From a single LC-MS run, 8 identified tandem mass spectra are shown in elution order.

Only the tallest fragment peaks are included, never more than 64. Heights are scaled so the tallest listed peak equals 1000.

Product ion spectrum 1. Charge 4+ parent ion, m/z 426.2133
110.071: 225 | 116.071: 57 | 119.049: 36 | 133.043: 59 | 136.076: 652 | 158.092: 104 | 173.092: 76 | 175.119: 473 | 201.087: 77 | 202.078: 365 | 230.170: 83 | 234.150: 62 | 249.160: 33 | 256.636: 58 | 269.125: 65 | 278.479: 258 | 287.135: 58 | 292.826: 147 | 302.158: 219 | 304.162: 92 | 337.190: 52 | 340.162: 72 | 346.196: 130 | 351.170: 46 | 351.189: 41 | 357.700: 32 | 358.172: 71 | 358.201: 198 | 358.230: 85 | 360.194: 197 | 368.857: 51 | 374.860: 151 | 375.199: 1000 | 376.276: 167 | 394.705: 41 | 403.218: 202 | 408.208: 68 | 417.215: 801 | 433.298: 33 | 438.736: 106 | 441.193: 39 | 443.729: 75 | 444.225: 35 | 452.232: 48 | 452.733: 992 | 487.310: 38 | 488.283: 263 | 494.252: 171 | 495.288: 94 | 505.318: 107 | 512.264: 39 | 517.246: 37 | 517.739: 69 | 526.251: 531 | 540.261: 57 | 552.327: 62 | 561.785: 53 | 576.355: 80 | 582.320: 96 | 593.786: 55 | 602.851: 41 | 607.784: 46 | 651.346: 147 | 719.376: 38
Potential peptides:
1. (tmt)-QHSHNAM(ox)YLAER (high)
Fragment ions:
110.071: 225 "H immonium" | 116.071: 57 "?" | 119.049: 36 "?" | 133.043: 59 "?" | 136.076: 652 "Y immonium" | 158.092: 104 "y1-NH3" | 173.092: 76 "int(AE-CO)" | 175.119: 473 "y1" | 201.087: 77 "int(AE)" | 202.078: 365 "?" | 230.170: 83 "intact tag" | 234.150: 62 "?" | 249.160: 33 "?" | 256.636: 58 "?" | 269.125: 65 "?" | 278.479: 258 "b5^3" | 287.135: 58 "y2-NH3" | 292.826: 147 "?" | 302.158: 219 "b6^3" | 304.162: 92 "y2" | 337.190: 52 "?" | 340.162: 72 "?" | 346.196: 130 "?" | 351.170: 46 "b7^3" | 351.189: 41 "b4-H2O^2" | 357.700: 32 "?" | 358.172: 71 "y3-NH3" | 358.201: 198 "?" | 358.230: 85 "b1" | 360.194: 197 "b4^2" | 368.857: 51 "?" | 374.860: 151 "?" | 375.199: 1000 "y3" | 376.276: 167 "?" | 394.705: 41 "?" | 403.218: 202 "?" | 408.208: 68 "b5-H2O^2" | 417.215: 801 "b5^2" | 433.298: 33 "?" | 438.736: 106 "?" | 441.193: 39 "?" | 443.729: 75 "b6-H2O^2" | 444.225: 35 "b6-NH3^2" | 452.232: 48 "?" | 452.733: 992 "b6^2" | 487.310: 38 "?" | 488.283: 263 "y4" | 494.252: 171 "?" | 495.288: 94 "b2" | 505.318: 107 "?" | 512.264: 39 "?" | 517.246: 37 "b7-H2O^2" | 517.739: 69 "b7-NH3^2" | 526.251: 531 "b7^2" | 540.261: 57 "?" | 552.327: 62 "?" | 561.785: 53 "?" | 576.355: 80 "?" | 582.320: 96 "b3" | 593.786: 55 "?" | 602.851: 41 "?" | 607.784: 46 "b8^2" | 651.346: 147 "y5" | 719.376: 38 "b4"

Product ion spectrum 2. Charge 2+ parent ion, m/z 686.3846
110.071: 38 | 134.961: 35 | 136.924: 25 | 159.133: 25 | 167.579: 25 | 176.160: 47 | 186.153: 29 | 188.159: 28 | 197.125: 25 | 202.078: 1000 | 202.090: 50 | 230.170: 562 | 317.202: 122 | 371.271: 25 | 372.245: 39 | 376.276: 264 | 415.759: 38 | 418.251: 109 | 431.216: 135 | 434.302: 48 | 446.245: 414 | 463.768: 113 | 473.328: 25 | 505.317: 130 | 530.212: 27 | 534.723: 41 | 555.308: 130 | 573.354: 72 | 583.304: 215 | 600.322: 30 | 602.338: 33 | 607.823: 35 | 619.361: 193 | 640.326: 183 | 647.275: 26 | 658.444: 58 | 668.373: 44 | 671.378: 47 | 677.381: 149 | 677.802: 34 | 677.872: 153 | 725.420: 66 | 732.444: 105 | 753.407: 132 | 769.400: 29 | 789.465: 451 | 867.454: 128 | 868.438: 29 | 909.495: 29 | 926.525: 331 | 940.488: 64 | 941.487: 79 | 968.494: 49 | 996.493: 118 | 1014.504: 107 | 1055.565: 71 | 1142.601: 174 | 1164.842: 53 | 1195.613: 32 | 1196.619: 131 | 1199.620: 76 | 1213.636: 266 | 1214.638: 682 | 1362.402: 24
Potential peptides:
1. (tmt)-SEHGLNEK(tmt) (high)
Fragment ions:
110.071: 38 "H immonium" | 134.961: 35 "?" | 136.924: 25 "?" | 159.133: 25 "?" | 167.579: 25 "?" | 176.160: 47 "?" | 186.153: 29 "?" | 188.159: 28 "?" | 197.125: 25 "?" | 202.078: 1000 "?" | 202.090: 50 "?" | 230.170: 562 "intact tag" | 317.202: 122 "b1" | 371.271: 25 "?" | 372.245: 39 "?" | 376.276: 264 "y1" | 415.759: 38 "?" | 418.251: 109 "a2" | 431.216: 135 "?" | 434.302: 48 "?" | 446.245: 414 "b2" | 463.768: 113 "y6^2" | 473.328: 25 "?" | 505.317: 130 "y2" | 530.212: 27 "?" | 534.723: 41 "?" | 555.308: 130 "a3" | 573.354: 72 "?" | 583.304: 215 "b3" | 600.322: 30 "?" | 602.338: 33 "y3-NH3" | 607.823: 35 "?" | 619.361: 193 "y3" | 640.326: 183 "b4" | 647.275: 26 "?" | 658.444: 58 "?" | 668.373: 44 "?" | 671.378: 47 "?" | 677.381: 149 "parent-H2O^2" | 677.802: 34 "?" | 677.872: 153 "parent-NH3^2" | 725.420: 66 "?" | 732.444: 105 "y4" | 753.407: 132 "b5" | 769.400: 29 "?" | 789.465: 451 "y5" | 867.454: 128 "b6" | 868.438: 29 "?" | 909.495: 29 "y6-NH3" | 926.525: 331 "y6" | 940.488: 64 "?" | 941.487: 79 "?" | 968.494: 49 "a7" | 996.493: 118 "b7" | 1014.504: 107 "?" | 1055.565: 71 "y7" | 1142.601: 174 "?" | 1164.842: 53 "?" | 1195.613: 32 "?" | 1196.619: 131 "?" | 1199.620: 76 "?" | 1213.636: 266 "?" | 1214.638: 682 "?" | 1362.402: 24 "?"

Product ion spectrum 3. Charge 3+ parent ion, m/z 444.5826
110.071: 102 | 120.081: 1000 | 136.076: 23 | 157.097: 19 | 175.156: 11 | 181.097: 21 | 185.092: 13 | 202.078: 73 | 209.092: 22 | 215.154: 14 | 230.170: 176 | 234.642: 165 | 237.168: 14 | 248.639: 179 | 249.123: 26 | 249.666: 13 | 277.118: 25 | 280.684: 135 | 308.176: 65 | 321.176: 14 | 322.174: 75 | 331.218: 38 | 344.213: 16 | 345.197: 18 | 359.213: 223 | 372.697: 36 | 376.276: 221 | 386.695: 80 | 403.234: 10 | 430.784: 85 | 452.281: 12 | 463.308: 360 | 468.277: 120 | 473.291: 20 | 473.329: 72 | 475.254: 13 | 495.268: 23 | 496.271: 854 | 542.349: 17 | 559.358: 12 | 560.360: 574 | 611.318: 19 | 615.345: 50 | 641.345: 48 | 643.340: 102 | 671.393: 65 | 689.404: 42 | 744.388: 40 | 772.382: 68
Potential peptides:
1. (tmt)-EHFEPSK(tmt) (high)
Fragment ions:
110.071: 102 "H immonium" | 120.081: 1000 "F immonium" | 136.076: 23 "?" | 157.097: 19 "int(PS-CO)" | 175.156: 11 "?" | 181.097: 21 "?" | 185.092: 13 "int(PS)" | 202.078: 73 "?" | 209.092: 22 "?" | 215.154: 14 "?" | 230.170: 176 "intact tag" | 234.642: 165 "?" | 237.168: 14 "?" | 248.639: 179 "b2^2" | 249.123: 26 "int(FE-CO)" | 249.666: 13 "?" | 277.118: 25 "int(FE)" | 280.684: 135 "y3^2" | 308.176: 65 "?" | 321.176: 14 "?" | 322.174: 75 "b3^2" | 331.218: 38 "a1" | 344.213: 16 "?" | 345.197: 18 "?" | 359.213: 223 "b1" | 372.697: 36 "?" | 376.276: 221 "y1" | 386.695: 80 "b4^2" | 403.234: 10 "?" | 430.784: 85 "?" | 452.281: 12 "?" | 463.308: 360 "y2" | 468.277: 120 "a2" | 473.291: 20 "?" | 473.329: 72 "?" | 475.254: 13 "?" | 495.268: 23 "?" | 496.271: 854 "b2" | 542.349: 17 "y3-H2O" | 559.358: 12 "?" | 560.360: 574 "y3" | 611.318: 19 "?" | 615.345: 50 "a3" | 641.345: 48 "?" | 643.340: 102 "b3" | 671.393: 65 "y4-H2O" | 689.404: 42 "y4" | 744.388: 40 "a4" | 772.382: 68 "b4"

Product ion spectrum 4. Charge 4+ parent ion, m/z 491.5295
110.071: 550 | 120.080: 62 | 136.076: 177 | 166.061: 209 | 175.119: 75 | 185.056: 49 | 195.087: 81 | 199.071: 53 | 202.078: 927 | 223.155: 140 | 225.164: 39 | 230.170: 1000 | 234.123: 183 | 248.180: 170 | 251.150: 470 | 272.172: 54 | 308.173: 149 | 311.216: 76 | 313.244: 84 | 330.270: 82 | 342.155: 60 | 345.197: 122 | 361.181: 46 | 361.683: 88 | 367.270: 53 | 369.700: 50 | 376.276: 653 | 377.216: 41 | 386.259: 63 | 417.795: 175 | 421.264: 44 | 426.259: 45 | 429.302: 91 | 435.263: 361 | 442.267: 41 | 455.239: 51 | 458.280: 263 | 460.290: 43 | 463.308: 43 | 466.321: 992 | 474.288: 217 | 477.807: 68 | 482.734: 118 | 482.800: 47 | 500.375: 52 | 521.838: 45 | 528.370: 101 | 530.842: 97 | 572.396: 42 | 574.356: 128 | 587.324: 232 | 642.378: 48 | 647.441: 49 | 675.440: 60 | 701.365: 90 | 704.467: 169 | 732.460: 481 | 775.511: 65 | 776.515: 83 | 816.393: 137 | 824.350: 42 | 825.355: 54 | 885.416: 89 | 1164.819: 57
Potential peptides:
1. (tmt)-DLENDSEPTK(tmt)K(tmt) (high)
Fragment ions:
110.071: 550 "?" | 120.080: 62 "?" | 136.076: 177 "?" | 166.061: 209 "?" | 175.119: 75 "?" | 185.056: 49 "?" | 195.087: 81 "?" | 199.071: 53 "?" | 202.078: 927 "?" | 223.155: 140 "?" | 225.164: 39 "?" | 230.170: 1000 "intact tag" | 234.123: 183 "?" | 248.180: 170 "?" | 251.150: 470 "?" | 272.172: 54 "?" | 308.173: 149 "?" | 311.216: 76 "y4^3" | 313.244: 84 "?" | 330.270: 82 "?" | 342.155: 60 "?" | 345.197: 122 "b1" | 361.181: 46 "?" | 361.683: 88 "?" | 367.270: 53 "y2^2" | 369.700: 50 "?" | 376.276: 653 "y1" | 377.216: 41 "?" | 386.259: 63 "?" | 417.795: 175 "y3^2" | 421.264: 44 "?" | 426.259: 45 "?" | 429.302: 91 "?" | 435.263: 361 "?" | 442.267: 41 "?" | 455.239: 51 "?" | 458.280: 263 "b2" | 460.290: 43 "?" | 463.308: 43 "?" | 466.321: 992 "y4^2" | 474.288: 217 "?" | 477.807: 68 "?" | 482.734: 118 "?" | 482.800: 47 "?" | 500.375: 52 "?" | 521.838: 45 "y5-H2O^2" | 528.370: 101 "?" | 530.842: 97 "y5^2" | 572.396: 42 "?" | 574.356: 128 "y6^2" | 587.324: 232 "b3" | 642.378: 48 "?" | 647.441: 49 "?" | 675.440: 60 "?" | 701.365: 90 "b4" | 704.467: 169 "?" | 732.460: 481 "?" | 775.511: 65 "?" | 776.515: 83 "?" | 816.393: 137 "b5" | 824.350: 42 "?" | 825.355: 54 "?" | 885.416: 89 "b6-H2O" | 1164.819: 57 "?"

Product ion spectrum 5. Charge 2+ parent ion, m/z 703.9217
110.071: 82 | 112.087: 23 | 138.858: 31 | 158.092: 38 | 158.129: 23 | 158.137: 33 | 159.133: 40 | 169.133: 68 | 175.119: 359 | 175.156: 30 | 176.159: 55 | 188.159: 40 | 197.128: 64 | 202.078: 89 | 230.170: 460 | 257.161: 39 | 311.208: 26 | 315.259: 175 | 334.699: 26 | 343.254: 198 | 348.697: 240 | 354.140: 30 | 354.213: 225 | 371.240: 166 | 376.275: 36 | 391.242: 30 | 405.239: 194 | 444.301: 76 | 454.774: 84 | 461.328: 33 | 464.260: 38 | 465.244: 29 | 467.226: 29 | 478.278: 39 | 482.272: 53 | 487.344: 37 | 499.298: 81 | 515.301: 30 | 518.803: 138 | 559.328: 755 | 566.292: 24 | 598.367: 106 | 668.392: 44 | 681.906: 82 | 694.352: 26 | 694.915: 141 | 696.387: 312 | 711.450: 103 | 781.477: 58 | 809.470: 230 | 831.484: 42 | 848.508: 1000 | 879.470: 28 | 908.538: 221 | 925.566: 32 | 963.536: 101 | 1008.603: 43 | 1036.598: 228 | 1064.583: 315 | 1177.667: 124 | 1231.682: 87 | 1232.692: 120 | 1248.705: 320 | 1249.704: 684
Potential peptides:
1. (tmt)-LTDHLVQPVR (high)
Fragment ions:
110.071: 82 "H immonium" | 112.087: 23 "R-NH3 immonium" | 138.858: 31 "?" | 158.092: 38 "y1-NH3" | 158.129: 23 "?" | 158.137: 33 "?" | 159.133: 40 "?" | 169.133: 68 "int(PV-CO)" | 175.119: 359 "y1" | 175.156: 30 "?" | 176.159: 55 "?" | 188.159: 40 "?" | 197.128: 64 "int(PV)" | 202.078: 89 "?" | 230.170: 460 "intact tag" | 257.161: 39 "y2-NH3" | 311.208: 26 "?" | 315.259: 175 "a1" | 334.699: 26 "?" | 343.254: 198 "b1" | 348.697: 240 "?" | 354.140: 30 "int(TDH)" | 354.213: 225 "y3-NH3" | 371.240: 166 "y3" | 376.275: 36 "?" | 391.242: 30 "?" | 405.239: 194 "b5^2" | 444.301: 76 "b2" | 454.774: 84 "b6^2" | 461.328: 33 "?" | 464.260: 38 "?" | 465.244: 29 "int(DHLV)" | 467.226: 29 "int(TDHL)" | 478.278: 39 "int(HLVQ)" | 482.272: 53 "y8^2" | 487.344: 37 "?" | 499.298: 81 "y4" | 515.301: 30 "?" | 518.803: 138 "b7^2" | 559.328: 755 "b3" | 566.292: 24 "?" | 598.367: 106 "y5" | 668.392: 44 "a4" | 681.906: 82 "?" | 694.352: 26 "?" | 694.915: 141 "parent-H2O^2" | 696.387: 312 "b4" | 711.450: 103 "y6" | 781.477: 58 "a5" | 809.470: 230 "b5" | 831.484: 42 "y7-NH3" | 848.508: 1000 "y7" | 879.470: 28 "?" | 908.538: 221 "b6" | 925.566: 32 "?" | 963.536: 101 "y8" | 1008.603: 43 "a7" | 1036.598: 228 "b7" | 1064.583: 315 "y9" | 1177.667: 124 "?" | 1231.682: 87 "?" | 1232.692: 120 "?" | 1248.705: 320 "?" | 1249.704: 684 "?"

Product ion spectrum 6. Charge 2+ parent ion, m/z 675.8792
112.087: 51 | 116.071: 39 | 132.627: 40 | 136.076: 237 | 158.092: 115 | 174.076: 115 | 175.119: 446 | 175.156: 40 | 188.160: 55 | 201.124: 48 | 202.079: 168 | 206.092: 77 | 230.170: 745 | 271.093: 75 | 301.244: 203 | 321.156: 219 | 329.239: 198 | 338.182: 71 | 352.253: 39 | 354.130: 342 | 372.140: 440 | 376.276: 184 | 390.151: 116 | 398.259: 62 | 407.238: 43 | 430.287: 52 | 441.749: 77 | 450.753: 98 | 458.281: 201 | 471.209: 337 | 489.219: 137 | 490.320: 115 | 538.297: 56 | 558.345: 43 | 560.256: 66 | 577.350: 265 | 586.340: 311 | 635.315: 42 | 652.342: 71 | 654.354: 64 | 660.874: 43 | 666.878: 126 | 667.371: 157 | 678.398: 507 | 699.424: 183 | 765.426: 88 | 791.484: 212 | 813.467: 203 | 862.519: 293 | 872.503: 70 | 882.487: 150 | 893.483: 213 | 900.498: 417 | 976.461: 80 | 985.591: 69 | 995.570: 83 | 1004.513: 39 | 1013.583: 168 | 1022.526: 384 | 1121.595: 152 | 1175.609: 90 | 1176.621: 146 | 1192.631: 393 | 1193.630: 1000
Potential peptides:
1. (tmt)-VEQLNSIYR (high)
Fragment ions:
112.087: 51 "R-NH3 immonium" | 116.071: 39 "?" | 132.627: 40 "?" | 136.076: 237 "Y immonium" | 158.092: 115 "y1-NH3" | 174.076: 115 "?" | 175.119: 446 "y1" | 175.156: 40 "?" | 188.160: 55 "?" | 201.124: 48 "?" | 202.079: 168 "?" | 206.092: 77 "?" | 230.170: 745 "intact tag" | 271.093: 75 "?" | 301.244: 203 "a1" | 321.156: 219 "y2-NH3" | 329.239: 198 "b1" | 338.182: 71 "y2" | 352.253: 39 "?" | 354.130: 342 "?" | 372.140: 440 "?" | 376.276: 184 "?" | 390.151: 116 "?" | 398.259: 62 "?" | 407.238: 43 "?" | 430.287: 52 "a2" | 441.749: 77 "?" | 450.753: 98 "?" | 458.281: 201 "b2" | 471.209: 337 "?" | 489.219: 137 "?" | 490.320: 115 "?" | 538.297: 56 "y4" | 558.345: 43 "a3" | 560.256: 66 "?" | 577.350: 265 "?" | 586.340: 311 "b3" | 635.315: 42 "y5-NH3" | 652.342: 71 "y5" | 654.354: 64 "?" | 660.874: 43 "?" | 666.878: 126 "parent-H2O^2" | 667.371: 157 "parent-NH3^2" | 678.398: 507 "?" | 699.424: 183 "b4" | 765.426: 88 "y6" | 791.484: 212 "?" | 813.467: 203 "b5" | 862.519: 293 "?" | 872.503: 70 "a6" | 882.487: 150 "b6-H2O" | 893.483: 213 "y7" | 900.498: 417 "b6" | 976.461: 80 "?" | 985.591: 69 "a7" | 995.570: 83 "b7-H2O" | 1004.513: 39 "y8-H2O" | 1013.583: 168 "b7" | 1022.526: 384 "y8" | 1121.595: 152 "?" | 1175.609: 90 "?" | 1176.621: 146 "?" | 1192.631: 393 "?" | 1193.630: 1000 "?"

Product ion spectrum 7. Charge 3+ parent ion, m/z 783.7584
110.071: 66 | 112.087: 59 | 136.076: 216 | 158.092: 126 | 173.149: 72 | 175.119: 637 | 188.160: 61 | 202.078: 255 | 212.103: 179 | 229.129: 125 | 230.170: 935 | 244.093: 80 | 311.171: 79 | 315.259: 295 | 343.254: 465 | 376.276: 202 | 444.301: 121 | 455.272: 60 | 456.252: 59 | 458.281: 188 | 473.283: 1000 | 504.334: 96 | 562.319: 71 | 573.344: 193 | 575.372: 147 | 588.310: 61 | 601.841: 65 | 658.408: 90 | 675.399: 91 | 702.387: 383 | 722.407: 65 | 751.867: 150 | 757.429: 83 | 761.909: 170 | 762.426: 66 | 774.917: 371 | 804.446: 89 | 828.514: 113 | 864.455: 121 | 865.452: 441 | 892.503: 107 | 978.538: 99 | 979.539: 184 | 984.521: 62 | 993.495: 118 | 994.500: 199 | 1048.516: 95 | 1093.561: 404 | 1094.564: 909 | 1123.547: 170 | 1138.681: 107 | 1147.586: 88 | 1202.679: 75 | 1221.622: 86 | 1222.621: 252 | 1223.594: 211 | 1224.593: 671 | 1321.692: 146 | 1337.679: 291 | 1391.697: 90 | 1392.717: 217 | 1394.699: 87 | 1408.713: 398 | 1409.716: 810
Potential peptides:
1. (tmt)-LDPTTM(ox)GSVPNVGLM(ox)AQK(tmt) (fairly high)
Fragment ions:
110.071: 66 "?" | 112.087: 59 "?" | 136.076: 216 "?" | 158.092: 126 "?" | 173.149: 72 "?" | 175.119: 637 "?" | 188.160: 61 "?" | 202.078: 255 "?" | 212.103: 179 "?" | 229.129: 125 "?" | 230.170: 935 "intact tag" | 244.093: 80 "?" | 311.171: 79 "?" | 315.259: 295 "a1" | 343.254: 465 "b1" | 376.276: 202 "y1" | 444.301: 121 "?" | 455.272: 60 "?" | 456.252: 59 "?" | 458.281: 188 "b2" | 473.283: 1000 "?" | 504.334: 96 "y2" | 562.319: 71 "?" | 573.344: 193 "?" | 575.372: 147 "y3" | 588.310: 61 "?" | 601.841: 65 "y9^2" | 658.408: 90 "y4-CH4SO" | 675.399: 91 "?" | 702.387: 383 "?" | 722.407: 65 "y4" | 751.867: 150 "?" | 757.429: 83 "b5" | 761.909: 170 "?" | 762.426: 66 "parent-CH4SO^3" | 774.917: 371 "?" | 804.446: 89 "?" | 828.514: 113 "y6-CH4SO" | 864.455: 121 "?" | 865.452: 441 "?" | 892.503: 107 "?" | 978.538: 99 "?" | 979.539: 184 "?" | 984.521: 62 "b8-CH4SO" | 993.495: 118 "?" | 994.500: 199 "?" | 1048.516: 95 "b8" | 1093.561: 404 "?" | 1094.564: 909 "?" | 1123.547: 170 "?" | 1138.681: 107 "y9-CH4SO" | 1147.586: 88 "b9" | 1202.679: 75 "y9" | 1221.622: 86 "?" | 1222.621: 252 "?" | 1223.594: 211 "?" | 1224.593: 671 "?" | 1321.692: 146 "?" | 1337.679: 291 "?" | 1391.697: 90 "?" | 1392.717: 217 "?" | 1394.699: 87 "?" | 1408.713: 398 "?" | 1409.716: 810 "?"
Another precursor seems to contribute: (tmt)-LTEEYLDQVAR, 2+, precursor 783.42. Ions: y1 175.119, b2 444.301, y4 473.283, b3 573.344, y5 588.310, b4 702.387, y7 864.455, b5 865.452, b6 978.538, y8 993.495, b7 1093.561, b8 1221.622, y10 1223.594

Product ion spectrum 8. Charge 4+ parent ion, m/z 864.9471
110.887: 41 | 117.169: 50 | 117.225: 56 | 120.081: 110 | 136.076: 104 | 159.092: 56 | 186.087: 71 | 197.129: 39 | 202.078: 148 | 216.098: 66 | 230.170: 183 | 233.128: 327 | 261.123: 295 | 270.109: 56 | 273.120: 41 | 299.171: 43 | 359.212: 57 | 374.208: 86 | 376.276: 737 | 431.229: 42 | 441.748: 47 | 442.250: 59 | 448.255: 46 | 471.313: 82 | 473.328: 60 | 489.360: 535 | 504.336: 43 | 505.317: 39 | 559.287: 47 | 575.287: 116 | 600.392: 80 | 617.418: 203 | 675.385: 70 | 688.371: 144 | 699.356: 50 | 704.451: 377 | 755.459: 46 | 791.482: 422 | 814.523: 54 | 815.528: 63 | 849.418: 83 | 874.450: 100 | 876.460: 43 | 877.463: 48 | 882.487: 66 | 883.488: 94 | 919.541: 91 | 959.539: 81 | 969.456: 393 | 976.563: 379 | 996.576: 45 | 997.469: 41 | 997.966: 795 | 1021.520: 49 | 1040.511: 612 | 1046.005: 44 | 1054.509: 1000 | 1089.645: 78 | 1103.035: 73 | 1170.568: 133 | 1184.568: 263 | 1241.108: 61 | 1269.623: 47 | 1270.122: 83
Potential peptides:
1. (tmt)-ESEIWFGYRPC(cam)APDGLPYLGQSSQLK(tmt) (high)
Fragment ions:
110.887: 41 "?" | 117.169: 50 "?" | 117.225: 56 "?" | 120.081: 110 "F immonium" | 136.076: 104 "Y immonium" | 159.092: 56 "W immonium" | 186.087: 71 "int(GQ)" | 197.129: 39 "?" | 202.078: 148 "?" | 216.098: 66 "int(QS)" | 230.170: 183 "intact tag" | 233.128: 327 "int(PY-CO)" | 261.123: 295 "int(PY)" | 270.109: 56 "int(PDG)" | 273.120: 41 "int(GQS)" | 299.171: 43 "int(LGQ)" | 359.212: 57 "b1" | 374.208: 86 "int(LPY)" | 376.276: 737 "y1" | 431.229: 42 "int(GLPY)" | 441.748: 47 "?" | 442.250: 59 "?" | 448.255: 46 "?" | 471.313: 82 "?" | 473.328: 60 "?" | 489.360: 535 "y2" | 504.336: 43 "?" | 505.317: 39 "?" | 559.287: 47 "int(PYLGQ)" | 575.287: 116 "b3" | 600.392: 80 "y3-NH3" | 617.418: 203 "y3" | 675.385: 70 "y10^2" | 688.371: 144 "b4" | 699.356: 50 "b9^2" | 704.451: 377 "y4" | 755.459: 46 "?" | 791.482: 422 "y5" | 814.523: 54 "?" | 815.528: 63 "?" | 849.418: 83 "?" | 874.450: 100 "b5" | 876.460: 43 "?" | 877.463: 48 "?" | 882.487: 66 "?" | 883.488: 94 "?" | 919.541: 91 "y6" | 959.539: 81 "y7-NH3" | 969.456: 393 "b14^2" | 976.563: 379 "y7" | 996.576: 45 "?" | 997.469: 41 "?" | 997.966: 795 "b15^2" | 1021.520: 49 "b6" | 1040.511: 612 "?" | 1046.005: 44 "b16-NH3^2" | 1054.509: 1000 "b16^2" | 1089.645: 78 "y8" | 1103.035: 73 "b17^2" | 1170.568: 133 "?" | 1184.568: 263 "b18^2" | 1241.108: 61 "b19^2" | 1269.623: 47 "b20^2" | 1270.122: 83 "b20^2 iso1"

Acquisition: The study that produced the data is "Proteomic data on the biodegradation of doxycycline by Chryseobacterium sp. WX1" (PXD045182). Biological source: Chryseobacterium sp. P567. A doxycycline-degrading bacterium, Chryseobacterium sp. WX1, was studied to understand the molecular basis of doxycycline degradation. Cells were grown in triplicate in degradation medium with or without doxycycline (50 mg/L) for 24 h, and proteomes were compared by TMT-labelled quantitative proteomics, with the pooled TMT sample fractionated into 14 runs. Sample conditions: strain: WX1; material: cells; time: 24 h; medium: doxycycline degradation medium. Peptides were produced with trypsin as the protease. Instrument and fragmentation method: Orbitrap Exploris 480, HCD.